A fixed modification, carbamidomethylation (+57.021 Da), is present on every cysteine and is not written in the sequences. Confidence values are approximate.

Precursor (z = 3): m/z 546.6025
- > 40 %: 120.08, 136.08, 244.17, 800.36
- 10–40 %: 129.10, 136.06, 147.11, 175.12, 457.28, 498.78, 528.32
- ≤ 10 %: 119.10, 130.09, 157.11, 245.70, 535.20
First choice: RLENGDDYFAVNPK
How sure: very likely, 90%
Alternatives: n/a
Modified residues: none | Chemical formula: C72H108N20O24 | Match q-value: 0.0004 | Neutral mass: 1636.786 Da
Assigned peaks: {"147.11": "y(1)", "244.17": "y(2)", "457.28": "y(4)", "528.32": "y(5)", "800.36": "b(7)", "129.10": "y(1)-H2O", "130.09": "y(1)-NH3", "120.08": "imm. F", "136.08": "imm. Y"}

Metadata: Conditions of this sample: organism: Bacillus sp. The sample was digested using trypsin.